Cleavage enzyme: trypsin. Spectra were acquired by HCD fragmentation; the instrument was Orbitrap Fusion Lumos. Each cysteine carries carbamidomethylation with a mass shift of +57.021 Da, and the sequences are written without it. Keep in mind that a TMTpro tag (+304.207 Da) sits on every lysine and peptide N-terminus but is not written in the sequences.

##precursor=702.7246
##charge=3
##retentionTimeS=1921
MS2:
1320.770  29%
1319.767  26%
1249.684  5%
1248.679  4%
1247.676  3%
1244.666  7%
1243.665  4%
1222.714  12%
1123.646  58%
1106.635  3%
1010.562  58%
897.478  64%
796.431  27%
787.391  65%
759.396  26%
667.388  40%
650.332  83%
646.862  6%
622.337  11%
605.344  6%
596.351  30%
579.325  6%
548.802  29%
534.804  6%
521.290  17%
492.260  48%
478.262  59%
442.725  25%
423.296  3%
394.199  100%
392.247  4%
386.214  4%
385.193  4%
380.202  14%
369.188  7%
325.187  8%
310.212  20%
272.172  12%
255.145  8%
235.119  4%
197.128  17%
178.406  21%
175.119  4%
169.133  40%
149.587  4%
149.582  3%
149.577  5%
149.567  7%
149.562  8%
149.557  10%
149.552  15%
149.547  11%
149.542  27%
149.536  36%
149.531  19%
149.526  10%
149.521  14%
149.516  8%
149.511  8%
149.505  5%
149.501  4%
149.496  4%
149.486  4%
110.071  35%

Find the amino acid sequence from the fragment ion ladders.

The precursor, m/z 702.7246 with charge state 3+, has neutral mass 2105.152 Da.

y ladder as read from the C-terminus, with water plus a proton (19.018) as the base:
y1 175.119: +156.101 = R
y2 272.172: +97.053 = P
y3 386.214: +114.042 = N
y5 596.351: +210.137 = a gap consistent with L/I + P
y6 667.388: +71.037 = A
y7 796.431: +129.043 = E
y8 897.478: +101.047 = T
y9 1010.562: +113.084 = L/I
y10 1123.646: +113.084 = L/I
y11 1222.714: +99.068 = V
y12 1319.767: +97.053 = P
Spacing between the final y ion and MH+: 786.39 = a gap of unknown composition

b ions read from the N-terminal end; the starting point is a proton (1.007):
b1 392.247: +391.240 = S with the terminal +304.21
b2 521.290: +129.043 = E
b3 650.332: +129.042 = E
b4 787.391: +137.059 = H

That gives SEEHPVLLTEA[gap 210.137]NPR; these steps do not settle the rest. Any L could be I.

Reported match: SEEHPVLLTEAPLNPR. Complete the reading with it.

PL accounts for the 210.137 gap (calc. 210.137).
The whole peptide comes to 2105.144 Da, against 2105.152 measured.

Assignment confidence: 99%
Fragment annotation:
394.20	b4++
650.33	b3
787.39	b4
897.48	y8
1123.65	y10
1010.56	y9
492.26	b6++
667.39	y6
169.13	int. PV-CO
110.07	imm H
596.35	y5
548.80	b7++
1320.77	y12 isotope
796.43	y7
1319.77	y12
759.40	a4
442.73	b5++
310.21	int. PVL
197.13	int. PV
521.29	b2
1222.71	y11
272.17	y2
622.34	a3
255.15	y2-NH3
325.19	int. PLN
369.19	y3-NH3
579.33	y5-NH3
605.34	b8++
646.86	b9-H2O++
392.25	b1
385.19	b4-H2O++
175.12	y1
235.12	int. HP
386.21	y3
423.30	int. PVLL